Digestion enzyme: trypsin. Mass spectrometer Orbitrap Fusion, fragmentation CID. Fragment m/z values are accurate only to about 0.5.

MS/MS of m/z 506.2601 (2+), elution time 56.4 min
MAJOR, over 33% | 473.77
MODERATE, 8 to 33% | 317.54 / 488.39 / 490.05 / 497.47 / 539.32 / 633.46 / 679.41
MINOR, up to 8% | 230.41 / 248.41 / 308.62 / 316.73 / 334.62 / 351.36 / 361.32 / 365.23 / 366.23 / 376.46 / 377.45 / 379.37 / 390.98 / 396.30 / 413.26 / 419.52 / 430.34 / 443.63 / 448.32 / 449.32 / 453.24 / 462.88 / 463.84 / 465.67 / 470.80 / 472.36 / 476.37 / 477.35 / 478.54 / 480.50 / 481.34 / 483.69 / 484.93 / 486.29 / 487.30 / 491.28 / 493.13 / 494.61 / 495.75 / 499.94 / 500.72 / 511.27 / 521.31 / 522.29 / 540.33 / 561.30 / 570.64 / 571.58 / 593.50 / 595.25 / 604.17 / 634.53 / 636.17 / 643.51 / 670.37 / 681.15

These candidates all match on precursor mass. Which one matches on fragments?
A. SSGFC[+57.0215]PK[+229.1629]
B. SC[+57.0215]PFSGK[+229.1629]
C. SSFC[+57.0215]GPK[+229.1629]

Candidate A. b and y ions matched in the spectrum: 9 for A, 5 for B and 6 for C.

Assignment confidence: confident, 99%
Peak annotations:
- 376.46: y1
- 377.45: y1 isotope
- 379.37: b4
- 473.77: y2
- 497.47: precursor-H2O 2+
- 521.31: b5-H2O
- 522.29: b5-H2O isotope
- 539.32: b5
- 540.33: b5 isotope
- 633.46: y3
- 634.53: y3 isotope